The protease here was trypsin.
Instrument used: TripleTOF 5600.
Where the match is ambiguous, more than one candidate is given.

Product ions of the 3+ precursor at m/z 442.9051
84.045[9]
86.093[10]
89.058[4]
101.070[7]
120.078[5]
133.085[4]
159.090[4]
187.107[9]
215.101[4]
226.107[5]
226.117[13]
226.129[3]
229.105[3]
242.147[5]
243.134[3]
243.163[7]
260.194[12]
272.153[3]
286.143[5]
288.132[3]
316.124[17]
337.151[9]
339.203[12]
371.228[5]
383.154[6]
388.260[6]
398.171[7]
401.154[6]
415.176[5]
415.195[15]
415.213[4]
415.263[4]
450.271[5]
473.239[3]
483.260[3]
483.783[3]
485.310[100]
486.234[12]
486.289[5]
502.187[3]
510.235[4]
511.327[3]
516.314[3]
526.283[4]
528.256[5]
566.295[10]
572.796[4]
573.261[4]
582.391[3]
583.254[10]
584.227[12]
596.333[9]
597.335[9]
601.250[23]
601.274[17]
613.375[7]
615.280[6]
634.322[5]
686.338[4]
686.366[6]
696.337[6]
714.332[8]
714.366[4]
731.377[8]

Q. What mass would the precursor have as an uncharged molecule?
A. The m/z less the proton mass (1.00728), all multiplied by 3, is 1325.693 Da.

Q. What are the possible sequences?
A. WEVADLQPQLK (confidence 99%)

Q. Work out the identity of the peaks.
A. 84.045 immonium E-H2O | 86.093 immonium L/I | 101.070 immonium Q | 159.090 immonium W | 226.117 internal QP | 242.147 internal LQ | 260.194 y2 | 288.132 a2 | 316.124 b2 | 339.203 internal LQP | 371.228 y3-NH3 | 388.260 y3 | 415.195 b3 | 485.310 y4 | 486.234 b4 | 573.261 a5 | 583.254 b5-H2O | 596.333 y5-NH3 | 601.250 b5 | 613.375 y5 | 696.337 b6-H2O | 714.332 b6